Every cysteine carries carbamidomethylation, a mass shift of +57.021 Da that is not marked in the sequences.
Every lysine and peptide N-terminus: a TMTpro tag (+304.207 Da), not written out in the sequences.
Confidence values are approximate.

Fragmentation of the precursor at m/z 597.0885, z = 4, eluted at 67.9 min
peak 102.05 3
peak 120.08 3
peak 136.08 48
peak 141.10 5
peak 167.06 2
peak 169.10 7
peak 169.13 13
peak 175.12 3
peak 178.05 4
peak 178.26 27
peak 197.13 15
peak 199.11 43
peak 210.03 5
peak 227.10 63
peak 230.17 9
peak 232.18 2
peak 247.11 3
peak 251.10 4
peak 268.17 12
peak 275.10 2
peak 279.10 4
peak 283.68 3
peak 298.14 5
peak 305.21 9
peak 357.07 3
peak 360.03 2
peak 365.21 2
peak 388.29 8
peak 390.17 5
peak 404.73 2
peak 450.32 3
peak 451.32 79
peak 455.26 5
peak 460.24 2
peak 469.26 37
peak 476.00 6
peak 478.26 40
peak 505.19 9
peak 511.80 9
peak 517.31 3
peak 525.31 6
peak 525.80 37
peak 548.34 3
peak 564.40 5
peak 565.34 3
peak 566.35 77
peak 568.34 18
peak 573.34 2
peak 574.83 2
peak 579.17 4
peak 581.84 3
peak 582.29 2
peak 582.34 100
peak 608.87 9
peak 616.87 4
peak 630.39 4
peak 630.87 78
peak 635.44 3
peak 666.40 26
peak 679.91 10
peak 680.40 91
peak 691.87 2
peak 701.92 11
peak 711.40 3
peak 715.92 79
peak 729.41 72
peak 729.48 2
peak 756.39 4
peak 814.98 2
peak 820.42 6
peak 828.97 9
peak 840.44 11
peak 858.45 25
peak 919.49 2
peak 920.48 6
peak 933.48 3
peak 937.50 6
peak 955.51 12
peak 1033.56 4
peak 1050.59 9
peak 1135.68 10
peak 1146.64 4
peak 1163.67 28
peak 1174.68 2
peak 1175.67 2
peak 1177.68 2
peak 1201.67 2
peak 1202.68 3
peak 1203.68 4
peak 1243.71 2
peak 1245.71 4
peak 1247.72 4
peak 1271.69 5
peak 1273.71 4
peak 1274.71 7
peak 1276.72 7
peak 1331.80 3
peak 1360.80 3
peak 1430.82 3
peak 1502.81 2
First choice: FAREEIIPVAPEYDK
Confidence in the match: confident, 99%
Close rivals: none in contention
Mods: only the fixed ones
Elemental formula: C98[13C]14H175N21[15N]4O31
Error: +0.5 ppm
Share of listed intensity explained: 79%
Backbone bonds with an ion: 11 of 14
Source protein: Medium-chain specific acyl-CoA dehydrogenase, mitochondrial (Acadm, P45952)
Protein positions: 55-69
Organism: Mus musculus
Explained peaks: b7 2+ (582.34); b9 2+ (680.40); y1 (451.32); b10 2+ (715.92); b8 2+ (630.87); y2 (566.35); y3 (729.41); internal-PE (227.10); imm(Y) (136.08); internal-PE-CO (199.11); y5 2+ (478.26); b5 2+ (469.26); b6 2+ (525.80); b7 (1163.67); y4 (858.45); internal-PV (197.13); internal-PV-CO (169.13); internal-PVA (268.17); y5 (955.51); y4-H2O (840.44); a7 (1135.68); b6 (1050.59); b12 2+ (828.97); internal-PEYD (505.19); whole tag (305.21); internal-AP (169.10); b5 (937.50); b5-NH3 (920.48); internal-APE (298.14); internal-AP-CO (141.10); internal-PEY (390.17); b7-NH3 (1146.64); internal-YD-CO (251.10); b6-NH3 (1033.56); internal-YD (279.10); y2 2+ (283.68); imm(F) (120.08); imm(E) (102.05); y3-H2O (711.40); y2-H2O (548.34); b4 2+ (404.73); b7-H2O 2+ (573.34); y3 2+ (365.21); b8-NH3 (1243.71)

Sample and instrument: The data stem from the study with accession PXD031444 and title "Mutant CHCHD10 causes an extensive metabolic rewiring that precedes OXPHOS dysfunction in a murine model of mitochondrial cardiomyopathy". Sample origin: Mus musculus. The sample: material: heart. The digestion used trypsin. The peptide ions were fragmented by HCD; the mass spectrometer was Orbitrap Fusion Lumos.